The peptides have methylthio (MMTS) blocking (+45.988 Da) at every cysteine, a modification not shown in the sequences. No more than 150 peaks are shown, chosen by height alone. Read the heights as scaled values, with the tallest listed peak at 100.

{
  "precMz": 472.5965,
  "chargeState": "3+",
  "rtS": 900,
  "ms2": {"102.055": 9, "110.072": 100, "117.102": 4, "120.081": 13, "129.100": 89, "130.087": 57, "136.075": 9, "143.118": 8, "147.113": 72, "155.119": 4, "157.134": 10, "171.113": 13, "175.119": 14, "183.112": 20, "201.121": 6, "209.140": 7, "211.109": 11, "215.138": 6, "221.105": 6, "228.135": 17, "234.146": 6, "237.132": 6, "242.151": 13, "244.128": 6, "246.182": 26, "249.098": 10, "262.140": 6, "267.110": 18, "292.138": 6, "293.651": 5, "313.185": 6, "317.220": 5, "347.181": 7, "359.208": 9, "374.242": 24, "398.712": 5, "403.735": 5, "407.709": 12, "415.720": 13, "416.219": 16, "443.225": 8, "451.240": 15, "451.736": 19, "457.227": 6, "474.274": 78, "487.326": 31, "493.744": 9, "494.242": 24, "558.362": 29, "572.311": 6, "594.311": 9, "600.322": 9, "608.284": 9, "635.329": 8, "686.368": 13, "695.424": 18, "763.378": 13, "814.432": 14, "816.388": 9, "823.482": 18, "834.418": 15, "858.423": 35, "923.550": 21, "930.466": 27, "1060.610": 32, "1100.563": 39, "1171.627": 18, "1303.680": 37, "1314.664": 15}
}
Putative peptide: LNEHVQHALGAVK
ID confidence: 0.99
Next best: -
Monoisotopic mass: 1414.7681 Da
Explained intensity: 41%
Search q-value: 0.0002
Precursor neutral mass: 1414.768 Da
Annotated peaks: 102.055 Imm-E, 110.072 Imm-H, 130.087 y_1-17, 147.113 y_1, 211.109 b_2-17, 228.135 b_2, 242.151 internal ALG, 246.182 y_2, 317.220 y_3, 374.242 y_4, 403.735 y_8-17^2, 487.326 y_5, 494.242 b_4, 558.362 y_6, 695.424 y_7, 823.482 y_8, 858.423 b_7, 1171.627 y_11-17

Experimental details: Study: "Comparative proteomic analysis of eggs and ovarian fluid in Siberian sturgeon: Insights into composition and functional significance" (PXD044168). The analysed material came from Acipenser baerii. Proteins were subjected to digestion with trypsin. Instrument | Orbitrap Exploris 480.